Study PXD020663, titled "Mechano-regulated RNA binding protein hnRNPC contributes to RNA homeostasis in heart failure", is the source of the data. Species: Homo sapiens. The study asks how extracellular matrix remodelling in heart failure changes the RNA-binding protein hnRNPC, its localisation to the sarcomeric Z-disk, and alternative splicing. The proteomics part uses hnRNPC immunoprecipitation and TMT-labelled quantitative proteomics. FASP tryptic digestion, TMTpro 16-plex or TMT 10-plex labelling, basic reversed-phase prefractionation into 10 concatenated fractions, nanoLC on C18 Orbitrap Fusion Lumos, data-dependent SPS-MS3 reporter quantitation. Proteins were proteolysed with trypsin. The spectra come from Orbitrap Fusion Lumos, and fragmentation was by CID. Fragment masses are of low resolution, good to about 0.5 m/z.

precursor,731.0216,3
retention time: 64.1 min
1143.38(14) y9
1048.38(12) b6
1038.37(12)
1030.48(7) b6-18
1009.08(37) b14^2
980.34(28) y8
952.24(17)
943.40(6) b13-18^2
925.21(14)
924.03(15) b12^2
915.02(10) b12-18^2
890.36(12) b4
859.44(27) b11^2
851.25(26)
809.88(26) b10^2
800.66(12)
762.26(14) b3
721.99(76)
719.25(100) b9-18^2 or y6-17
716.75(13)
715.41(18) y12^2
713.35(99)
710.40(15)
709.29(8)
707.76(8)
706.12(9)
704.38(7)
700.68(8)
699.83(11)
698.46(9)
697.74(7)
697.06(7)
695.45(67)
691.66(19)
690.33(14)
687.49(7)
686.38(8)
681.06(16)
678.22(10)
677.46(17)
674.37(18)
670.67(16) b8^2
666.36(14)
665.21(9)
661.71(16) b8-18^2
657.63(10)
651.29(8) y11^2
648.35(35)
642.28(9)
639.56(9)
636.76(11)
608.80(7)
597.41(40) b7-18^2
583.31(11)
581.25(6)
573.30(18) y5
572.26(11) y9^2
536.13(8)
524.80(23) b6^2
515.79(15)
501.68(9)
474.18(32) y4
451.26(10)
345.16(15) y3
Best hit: [TMTpro]-NK[Succinyl]DQGTYEDYVEGLR
Match probability: 90%
Mods: a TMTpro tag on the N-terminus and succinylation on K2; Chemical formula: C88[13C]7H144N22[15N]2O35; Precursor error: +1.3 ppm; Intensity explained: 42%; Bond coverage: 9 of 14; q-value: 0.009; Protein match: Myosin light polypeptide 6 (MYL6, P60660); Location: 80-94; Species: Homo sapiens; Precursor neutral mass: 2190.043 Da; Residues whose order the peaks leave open: N1-D3, G5-T6, D9-Y10, G13-L14